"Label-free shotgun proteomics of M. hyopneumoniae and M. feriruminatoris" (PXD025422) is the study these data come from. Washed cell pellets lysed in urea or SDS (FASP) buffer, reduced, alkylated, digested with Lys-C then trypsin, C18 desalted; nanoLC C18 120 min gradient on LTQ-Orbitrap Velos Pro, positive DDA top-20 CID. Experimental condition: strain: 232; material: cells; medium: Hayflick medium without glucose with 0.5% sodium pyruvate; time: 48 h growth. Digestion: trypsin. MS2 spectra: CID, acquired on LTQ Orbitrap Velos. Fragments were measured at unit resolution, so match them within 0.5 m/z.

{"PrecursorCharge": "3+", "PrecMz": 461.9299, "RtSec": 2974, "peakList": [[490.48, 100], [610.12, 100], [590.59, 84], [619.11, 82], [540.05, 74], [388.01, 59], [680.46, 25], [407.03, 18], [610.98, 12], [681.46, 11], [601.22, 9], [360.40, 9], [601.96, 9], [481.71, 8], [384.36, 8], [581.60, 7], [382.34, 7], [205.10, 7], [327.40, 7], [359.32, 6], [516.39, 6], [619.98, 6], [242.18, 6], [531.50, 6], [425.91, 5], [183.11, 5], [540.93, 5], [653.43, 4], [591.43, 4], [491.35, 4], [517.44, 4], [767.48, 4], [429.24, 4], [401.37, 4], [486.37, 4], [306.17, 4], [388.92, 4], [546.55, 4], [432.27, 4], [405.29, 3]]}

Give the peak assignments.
[(388.01, "y3 +IQK"), (516.39, "y4 +Q"), (653.43, "y5 +H"), (767.48, "y6 +N"), (384.36, "y6^2+"), (490.48, "y8^2+ +VL"), (540.05, "y9^2+ +V"), (360.40, "y9^3+"), (590.59, "y10^2+ +T"), (619.11, "y11^2+ +G"), (205.10, "b2 +FG"), (306.17, "b3 +T"), (405.29, "b4 +V"), (407.03, "y11-H2O^3+"), (486.37, "b5-H2O"), (388.92, "y3 isotope")]

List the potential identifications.
FGTVVLNHQIQK
Match confidence: near certain

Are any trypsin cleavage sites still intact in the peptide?
No missed sites.

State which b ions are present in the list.
b2, b3 and b4.

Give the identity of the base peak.
m/z 490.48 is labelled y8^2+, which refers to the last 8 residues (VLNHQIQK), charge 2+.